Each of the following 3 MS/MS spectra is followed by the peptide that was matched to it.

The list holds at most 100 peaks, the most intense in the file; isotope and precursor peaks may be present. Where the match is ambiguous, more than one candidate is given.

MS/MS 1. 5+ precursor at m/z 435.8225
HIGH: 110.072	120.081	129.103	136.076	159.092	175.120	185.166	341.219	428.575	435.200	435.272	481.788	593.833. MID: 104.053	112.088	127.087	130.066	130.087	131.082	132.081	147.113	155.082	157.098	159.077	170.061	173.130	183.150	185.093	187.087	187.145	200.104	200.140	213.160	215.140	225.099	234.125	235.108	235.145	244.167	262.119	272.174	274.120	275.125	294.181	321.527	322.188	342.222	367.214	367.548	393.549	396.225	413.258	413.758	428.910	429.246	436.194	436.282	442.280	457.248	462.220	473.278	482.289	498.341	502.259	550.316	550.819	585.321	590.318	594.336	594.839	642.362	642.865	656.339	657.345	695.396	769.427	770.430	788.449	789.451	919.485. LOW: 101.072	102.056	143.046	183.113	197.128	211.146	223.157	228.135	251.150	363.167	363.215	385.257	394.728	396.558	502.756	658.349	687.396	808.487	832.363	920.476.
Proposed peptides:
1) NFDESWIPSHHLNRPVAR (confidence 0.90)
Calculated mass: 2174.0770 Da; Matched intensity: 44%; Protein match: Signal sequence receptor alpha chain (NCU01146, Q1K756)
Assigned peaks: immonium E = 102.056 | immonium H = 110.072 | immonium R-NH3 = 112.088 | immonium F = 120.081 | immonium W = 159.092 | y1 = 175.120 | a2 = 234.125 | b2 = 262.119 | y8+++ = 321.527 | y9+++ = 367.214 | y9+++ iso1 = 367.548 | y10+++ = 396.225 | y10+++ iso1 = 396.558 | y7++ = 413.258 | y7++ iso1 = 413.758 | y11+++ = 428.575 | y11+++ iso1 = 428.910 | y11+++ iso2 = 429.246 | y4 = 442.280 | y8-NH3++ = 473.278 | y8++ = 481.788 | y8++ iso1 = 482.289 | y9++ = 550.316 | y9++ iso1 = 550.819 | y10-NH3++ = 585.321 | y10++ = 593.833 | y10++ iso1 = 594.336 | y10++ iso2 = 594.839 | y11++ = 642.362 | y11++ iso1 = 642.865 | y6-NH3 = 695.396 | y7-NH3 = 808.487

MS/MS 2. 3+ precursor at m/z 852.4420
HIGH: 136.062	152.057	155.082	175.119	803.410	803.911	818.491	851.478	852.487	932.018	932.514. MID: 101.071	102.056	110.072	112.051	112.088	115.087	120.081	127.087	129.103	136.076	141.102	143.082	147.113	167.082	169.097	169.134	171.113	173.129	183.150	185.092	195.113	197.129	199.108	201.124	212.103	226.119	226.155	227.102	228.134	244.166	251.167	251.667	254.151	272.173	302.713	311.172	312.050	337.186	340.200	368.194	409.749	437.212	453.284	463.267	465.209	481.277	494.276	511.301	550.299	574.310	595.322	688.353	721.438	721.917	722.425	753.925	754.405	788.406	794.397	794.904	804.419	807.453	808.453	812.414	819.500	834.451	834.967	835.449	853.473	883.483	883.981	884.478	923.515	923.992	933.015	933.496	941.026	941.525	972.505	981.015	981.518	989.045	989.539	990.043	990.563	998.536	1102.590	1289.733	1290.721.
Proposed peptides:
1) GPVGGINPPPGRS(ph)PTTATPPLPPAAR (confidence 0.85)
2) GPVGGINPPPGRSPTT(ph)ATPPLPPAAR (confidence 0.10)
The fragments leave the site open.
Calculated mass: 2554.3057 Da; Matched intensity: 38%; Protein match: EF hand domain-containing protein (NCU09469, Q7SC12)
Assigned peaks, taking the likeliest candidate: immonium R-NH3 = 112.088 | a2 = 127.087 | b2 = 155.082 | y1 = 175.119 | a3 = 226.155 | int. GGI = 228.134 | b3 = 254.151 | b4 = 311.172 | int. PPAA = 337.186 | a5 = 340.200 | b5 = 368.194 | y8++ = 409.749 | a6 = 453.284 | b6-H2O = 463.267 | b6 = 481.277 | y5-NH3 = 494.276 | y5 = 511.301 | b7 = 595.322 | y7 = 721.438 | y8 = 818.491 | y8 iso1 = 819.500 | y17-H3PO4++ = 834.967 | y19-H3PO4++ = 932.018 | y19-H3PO4++ iso1 = 932.514 | y19-H3PO4++ iso2 = 933.015 | y19++ = 981.015 | y19++ iso1 = 981.518 | y20-H3PO4++ = 989.045 | y20-H3PO4++ iso1 = 989.539 | y20-H3PO4++ iso2 = 990.043 | y13 = 1289.733

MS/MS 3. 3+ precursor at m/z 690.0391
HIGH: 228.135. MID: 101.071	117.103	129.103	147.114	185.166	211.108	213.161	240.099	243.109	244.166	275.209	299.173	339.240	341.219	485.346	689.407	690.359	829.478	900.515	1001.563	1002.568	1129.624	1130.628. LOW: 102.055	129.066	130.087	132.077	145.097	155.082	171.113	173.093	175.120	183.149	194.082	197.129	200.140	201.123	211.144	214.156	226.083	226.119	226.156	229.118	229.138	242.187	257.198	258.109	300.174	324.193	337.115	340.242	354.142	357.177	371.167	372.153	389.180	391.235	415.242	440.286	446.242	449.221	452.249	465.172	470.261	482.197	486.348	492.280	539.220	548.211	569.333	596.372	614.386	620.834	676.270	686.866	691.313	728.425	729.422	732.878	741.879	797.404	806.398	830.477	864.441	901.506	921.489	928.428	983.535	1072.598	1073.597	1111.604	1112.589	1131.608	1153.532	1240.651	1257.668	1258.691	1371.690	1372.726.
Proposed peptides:
1) VQLVEQNQGATATNEPLKK (confidence 0.99)
Calculated mass: 2067.0960 Da; Matched intensity: 71%; Protein match: NADH-ubiquinone oxidoreductase 78 kDa subunit, mitochondrial (nuo78, P24918)
Assigned peaks: immonium Q = 101.071 | immonium E = 102.055 | int. GA = 129.066 | y1-H2O = 129.103 | y1-NH3 = 130.087 | int. AT-CO = 145.097 | y1 = 147.114 | int. AT-H2O = 155.082 | int. AT = 173.093 | int. PL-CO = 183.149 | int. LV-CO = 185.166 | a2 = 200.140 | int. VE-CO = 201.123 | b2-NH3 = 211.108 | int. PL = 211.144 | int. LV = 213.161 | b2 = 228.135 | int. VE = 229.118 | b2 iso1 = 229.138 | int. EQ-H2O = 240.099 | int. LK = 242.187 | int. QN = 243.109 | y2-H2O = 257.198 | int. EQ = 258.109 | y2 = 275.209 | b3-NH3 = 324.193 | int. PLK = 339.240 | int. PLK iso1 = 340.242 | b3 = 341.219 | int. EQN-H2O = 354.142 | int. VEQ = 357.177 | int. QNQ = 371.167 | int. EQN = 372.153 | y7++ = 415.242 | b4 = 440.286 | int. QLVE = 470.261 | y4 = 485.346 | y4 iso1 = 486.348 | y9-H2O++ = 492.280 | b5 = 569.333 | y5-H2O = 596.372 | y5 = 614.386 | y12-NH3++ = 620.834 | y6 = 728.425 | y6 iso1 = 729.422 | y14-NH3++ = 741.879 | y15-NH3++ = 806.398 | y7 = 829.478 | y7 iso1 = 830.477 | y16++ = 864.441 | y8 = 900.515 | b8-H2O = 921.489 | y9 = 1001.563 | y9 iso1 = 1002.568 | y10 = 1072.598 | y10 iso1 = 1073.597 | y11-H2O = 1111.604 | y11-NH3 = 1112.589 | y11 = 1129.624 | y11 iso1 = 1130.628 | y12-NH3 = 1240.651 | y12 = 1257.668

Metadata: Organism(s): Neurospora crassa. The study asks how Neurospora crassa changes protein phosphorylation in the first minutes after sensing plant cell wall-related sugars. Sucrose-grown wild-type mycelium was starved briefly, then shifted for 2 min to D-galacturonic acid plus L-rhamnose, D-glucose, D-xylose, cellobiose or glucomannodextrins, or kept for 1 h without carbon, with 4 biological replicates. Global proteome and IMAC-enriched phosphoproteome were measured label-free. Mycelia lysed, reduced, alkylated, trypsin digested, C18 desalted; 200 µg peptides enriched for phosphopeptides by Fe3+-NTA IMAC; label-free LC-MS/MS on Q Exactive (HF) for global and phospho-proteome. The digest was prepared with trypsin.